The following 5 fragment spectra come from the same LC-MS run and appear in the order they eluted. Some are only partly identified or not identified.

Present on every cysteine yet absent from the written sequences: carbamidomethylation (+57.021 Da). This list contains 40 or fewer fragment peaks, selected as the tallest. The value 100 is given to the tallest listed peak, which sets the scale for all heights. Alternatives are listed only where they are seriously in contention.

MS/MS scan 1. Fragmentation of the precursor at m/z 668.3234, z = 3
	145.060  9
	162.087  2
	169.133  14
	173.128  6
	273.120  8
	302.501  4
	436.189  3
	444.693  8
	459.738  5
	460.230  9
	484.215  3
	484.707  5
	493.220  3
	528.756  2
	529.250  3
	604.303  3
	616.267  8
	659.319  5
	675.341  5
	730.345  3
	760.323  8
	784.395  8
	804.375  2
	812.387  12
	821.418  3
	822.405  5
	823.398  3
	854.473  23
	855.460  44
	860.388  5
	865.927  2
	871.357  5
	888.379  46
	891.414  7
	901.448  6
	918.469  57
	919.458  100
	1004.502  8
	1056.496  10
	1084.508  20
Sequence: SGQSEDRQPVPGQ(deam)QM(ox)TLK - 35%; or SGQSEDRQPVPGQQ(deam)M(ox)TLK - 30%; or SGQSEDRQPVP(ox)GQQ(deam)MTLK - 10%; or other - 25%
Localization is not certain.
Fragment assignments (top candidate):
- 822.405: y7+
- 919.458: y8+
- 460.230: y8++
- 865.927: y15++
- 145.060: b2+
- 273.120: b3+
- 760.323: b7+
- 888.379: b8+
- 444.693: b8++
- 493.220: b9++
- 1084.508: b10+
- 855.460: y8-CH4SO+
- 901.448: y8-H2O+
- 871.357: b8-NH3+
- 436.189: b8-NH3++
- 484.215: b9-H2O++
- 484.707: b9-NH3++
- 860.388: a8+

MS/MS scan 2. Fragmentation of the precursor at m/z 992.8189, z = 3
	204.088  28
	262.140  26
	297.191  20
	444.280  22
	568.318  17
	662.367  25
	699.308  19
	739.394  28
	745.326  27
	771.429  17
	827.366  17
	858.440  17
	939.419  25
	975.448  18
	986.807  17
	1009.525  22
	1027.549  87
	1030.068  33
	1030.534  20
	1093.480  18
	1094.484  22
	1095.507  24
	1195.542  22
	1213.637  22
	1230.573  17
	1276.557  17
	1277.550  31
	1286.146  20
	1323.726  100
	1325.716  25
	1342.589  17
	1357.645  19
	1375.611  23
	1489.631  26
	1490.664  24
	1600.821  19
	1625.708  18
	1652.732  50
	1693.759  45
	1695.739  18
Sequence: CPFPSRPDN(deam)GFVNYPAKPTLYYKDK selected as M+1 - 70%; or other - 30%
Fragment assignments:
- 262.140: y2+
- 1027.549: y8+
- 1323.726: y11+
- 662.367: y11++
- 1600.821: y13+
- 1286.146: y22++
- 1276.557: b11+
- 1375.611: b12+
- 1489.631: b13+
- 745.326: b13++
- 1652.732: b14+
- 1357.645: b23++
- 1009.525: y8-H2O+
- 939.419: b8-H2O+
- 986.807: p-NH3+++
- 297.191: int. PAK
- 1277.550: b11+ isotope

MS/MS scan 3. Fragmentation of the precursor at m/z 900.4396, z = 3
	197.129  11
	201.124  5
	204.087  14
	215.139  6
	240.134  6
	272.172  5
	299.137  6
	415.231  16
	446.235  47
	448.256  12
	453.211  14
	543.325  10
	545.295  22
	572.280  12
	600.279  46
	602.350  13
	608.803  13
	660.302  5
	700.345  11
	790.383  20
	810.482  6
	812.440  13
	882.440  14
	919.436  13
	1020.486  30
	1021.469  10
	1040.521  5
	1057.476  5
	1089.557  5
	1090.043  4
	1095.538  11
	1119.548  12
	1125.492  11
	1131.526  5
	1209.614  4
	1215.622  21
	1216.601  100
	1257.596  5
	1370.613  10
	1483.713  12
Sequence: EKFSDASYQSINIPVTQ(deam)NMVPSSR - 90%
Calculated mass: 2698.2908 Da
Fragment assignments:
- 446.235: y4+
- 545.295: y5+
- 790.383: y7+
- 919.436: y8+
- 1020.486: y9+
- 1119.548: y10+
- 1216.601: y11+
- 608.803: y11++
- 1370.613: b12+
- 1483.713: b13+
- 600.279: y11-NH3++
- 1095.538: y20-H2O++
- 240.134: b2-H2O+
- 660.302: b6-H2O+
- 1125.492: b10-H2O+
- 882.440: b16-NH3++
- 197.129: int. PV
- 201.124: int. SI

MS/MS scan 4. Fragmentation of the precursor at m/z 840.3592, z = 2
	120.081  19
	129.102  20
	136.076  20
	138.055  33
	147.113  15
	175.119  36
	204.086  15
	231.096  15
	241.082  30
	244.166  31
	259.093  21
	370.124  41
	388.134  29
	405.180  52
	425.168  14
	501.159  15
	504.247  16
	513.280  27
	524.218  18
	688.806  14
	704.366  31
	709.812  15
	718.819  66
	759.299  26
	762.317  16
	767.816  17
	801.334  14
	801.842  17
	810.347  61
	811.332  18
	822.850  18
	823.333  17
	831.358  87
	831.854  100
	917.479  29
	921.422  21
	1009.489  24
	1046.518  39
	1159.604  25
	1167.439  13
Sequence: no peptide assigned

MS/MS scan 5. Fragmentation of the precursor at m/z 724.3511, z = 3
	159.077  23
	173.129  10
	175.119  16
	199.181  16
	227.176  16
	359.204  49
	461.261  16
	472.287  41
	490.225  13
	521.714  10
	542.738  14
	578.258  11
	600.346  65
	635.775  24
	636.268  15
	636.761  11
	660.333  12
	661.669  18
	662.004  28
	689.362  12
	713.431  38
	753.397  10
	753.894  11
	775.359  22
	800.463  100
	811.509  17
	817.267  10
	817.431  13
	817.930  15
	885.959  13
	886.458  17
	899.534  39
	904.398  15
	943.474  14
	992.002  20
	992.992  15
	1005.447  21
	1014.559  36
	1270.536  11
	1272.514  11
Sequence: DAPDHQELNLDVSLQLPSR plus an aluminium ion in place of three protons (+23.958 Da), site not determined - 90%
Fragment assignments:
- 175.119: y1+
- 359.204: y3+
- 472.287: y4+
- 600.346: y5+
- 713.431: y6+
- 800.463: y7+
- 899.534: y8+
- 1014.559: y9+
- 992.992: y17++
- 817.267: b7+
- 1272.514: b11+
- 636.761: b11++
- 159.077: a2+

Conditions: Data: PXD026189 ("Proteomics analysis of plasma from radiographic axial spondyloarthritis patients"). Species of origin: Homo sapiens. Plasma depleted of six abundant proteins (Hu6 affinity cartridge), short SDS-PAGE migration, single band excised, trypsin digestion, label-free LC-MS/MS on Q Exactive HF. Sample details: material: depleted plasma; time: baseline; treatment: none (pre-treatment); clinical group: axial spondyloarthritis, non-responder. Proteolysis was carried out with trypsin. The instrument in this experiment was Q Exactive HF.